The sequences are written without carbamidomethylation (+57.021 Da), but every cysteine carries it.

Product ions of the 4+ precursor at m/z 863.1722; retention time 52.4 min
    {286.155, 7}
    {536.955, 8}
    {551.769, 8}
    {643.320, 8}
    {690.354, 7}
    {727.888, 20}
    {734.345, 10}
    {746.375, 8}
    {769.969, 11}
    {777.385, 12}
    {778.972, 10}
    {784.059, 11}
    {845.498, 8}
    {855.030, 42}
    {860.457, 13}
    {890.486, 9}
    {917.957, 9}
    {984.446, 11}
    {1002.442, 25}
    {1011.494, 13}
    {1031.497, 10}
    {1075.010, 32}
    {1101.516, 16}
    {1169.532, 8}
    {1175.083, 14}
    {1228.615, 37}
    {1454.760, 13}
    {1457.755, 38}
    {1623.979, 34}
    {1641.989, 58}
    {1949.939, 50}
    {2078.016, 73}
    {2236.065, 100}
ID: ESWQDKVEVLSAGADDYVTKPFHIEEVMAR
Estimated probability: 0.90
Other possibilities: n/a
Modifications: none
Calculated monoisotopic mass: 3448.6609 Da
Intensity explained: 58%
Bonds covered: 11 of 29
Neutral mass: 3448.660 Da
Peak labels: y6+ 734.345, y14++ 860.457, y15++ 917.957, b8-H2O+ 984.446, b8+ 1002.442, y19++ 1075.010, b9+ 1101.516, y21++ 1175.083, y10+ 1228.615, y12+ 1457.755, y16+ 1949.939, y18+ 2078.016, y20+ 2236.065

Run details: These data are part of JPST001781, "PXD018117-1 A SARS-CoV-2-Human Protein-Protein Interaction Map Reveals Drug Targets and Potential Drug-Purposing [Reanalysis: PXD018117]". Cleavage enzyme: trypsin. The experiment used Q Exactive Plus as its mass spectrometer.